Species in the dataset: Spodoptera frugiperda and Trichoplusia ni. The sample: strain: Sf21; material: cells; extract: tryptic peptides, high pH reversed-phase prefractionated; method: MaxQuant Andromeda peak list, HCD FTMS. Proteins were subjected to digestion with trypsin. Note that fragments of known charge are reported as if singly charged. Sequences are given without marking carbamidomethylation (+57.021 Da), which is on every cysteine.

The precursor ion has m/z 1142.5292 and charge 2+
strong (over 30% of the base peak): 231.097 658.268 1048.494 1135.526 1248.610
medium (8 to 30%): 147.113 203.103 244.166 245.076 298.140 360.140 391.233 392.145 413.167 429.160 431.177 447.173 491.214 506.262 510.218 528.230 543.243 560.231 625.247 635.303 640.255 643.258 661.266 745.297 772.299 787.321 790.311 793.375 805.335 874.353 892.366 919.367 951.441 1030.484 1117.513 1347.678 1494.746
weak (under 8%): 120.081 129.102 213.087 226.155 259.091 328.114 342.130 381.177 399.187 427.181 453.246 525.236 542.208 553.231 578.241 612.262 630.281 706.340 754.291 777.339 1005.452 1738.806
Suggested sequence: TEESVDEFVISPGTSAEDFPK
Confidence: 0.99
Other contenders: nothing close
PTMs: none
Calculated monoisotopic mass: 2283.0431 Da
Matched intensity: 74%
Cleavages seen: 18 of 20
Protein: LOW QUALITY PROTEIN: tetratricopeptide repeat protein 1-like (LOC118278564, A0A9R0DHP4)
Protein positions: 30-50
Taxon: Spodoptera frugiperda
Fragment annotation: 120.081 imm F | 129.102 y1-H2O | 147.113 y1 | 203.103 a2 | 213.087 b2-H2O | 226.155 y2-H2O | 231.097 b2 | 244.166 y2 | 245.076 internal DE | 259.091 internal EE | 342.130 b3-H2O | 360.140 b3 | 391.233 y3 | 392.145 internal DEF | 429.160 b4-H2O | 431.177 internal ESVD | 447.173 b4 | 491.214 internal VDEF | 506.262 y4 | 528.230 b5-H2O | 543.243 internal PGTSAE | 635.303 y5 | 643.258 b6-H2O | 661.266 b6 | 706.340 y6 | 772.299 b7-H2O | 790.311 b7 | 793.375 y7 | 919.367 b8-H2O | 951.441 y9 | 1030.484 y10-H2O | 1048.494 y10 | 1117.513 y11-H2O | 1135.526 y11 | 1248.610 y12 | 1347.678 y13 | 1494.746 y14 | 1738.806 y16